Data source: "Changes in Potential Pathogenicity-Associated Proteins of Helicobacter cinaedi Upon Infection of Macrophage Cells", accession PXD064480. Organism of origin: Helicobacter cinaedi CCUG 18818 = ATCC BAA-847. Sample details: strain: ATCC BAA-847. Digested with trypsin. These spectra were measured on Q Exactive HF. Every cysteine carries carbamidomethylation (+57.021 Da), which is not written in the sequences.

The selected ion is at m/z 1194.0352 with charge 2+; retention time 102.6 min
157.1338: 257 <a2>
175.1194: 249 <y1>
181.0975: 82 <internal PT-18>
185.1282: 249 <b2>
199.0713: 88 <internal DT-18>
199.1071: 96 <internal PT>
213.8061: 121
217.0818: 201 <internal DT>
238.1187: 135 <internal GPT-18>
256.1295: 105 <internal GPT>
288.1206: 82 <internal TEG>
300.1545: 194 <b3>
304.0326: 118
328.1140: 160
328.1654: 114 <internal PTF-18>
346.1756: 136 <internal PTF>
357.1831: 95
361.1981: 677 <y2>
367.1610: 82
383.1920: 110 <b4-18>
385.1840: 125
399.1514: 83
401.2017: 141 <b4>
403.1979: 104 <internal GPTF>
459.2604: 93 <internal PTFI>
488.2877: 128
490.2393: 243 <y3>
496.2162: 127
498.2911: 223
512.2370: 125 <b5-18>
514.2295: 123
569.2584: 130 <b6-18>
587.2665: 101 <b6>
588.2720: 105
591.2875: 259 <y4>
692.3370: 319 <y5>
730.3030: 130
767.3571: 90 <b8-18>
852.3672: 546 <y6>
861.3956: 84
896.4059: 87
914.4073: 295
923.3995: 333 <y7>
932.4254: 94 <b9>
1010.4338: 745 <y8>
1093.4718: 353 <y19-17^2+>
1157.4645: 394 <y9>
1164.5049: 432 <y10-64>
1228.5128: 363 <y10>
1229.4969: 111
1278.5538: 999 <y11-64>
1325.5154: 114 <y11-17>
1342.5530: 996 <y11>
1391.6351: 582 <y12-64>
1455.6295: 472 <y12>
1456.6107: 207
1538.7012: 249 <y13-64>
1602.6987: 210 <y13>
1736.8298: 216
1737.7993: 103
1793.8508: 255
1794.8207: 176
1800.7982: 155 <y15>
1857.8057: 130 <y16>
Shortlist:
* AIDTEGPTFINAM[Oxidation]SACTTEWR - 99%
Modified residues: oxidation on M13
Molecular formula: C101H155N27O36S2
Intensity explained: 79%
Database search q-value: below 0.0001
Protein's organism: Helicobacter cinaedi
Observed mass: 2386.056 Da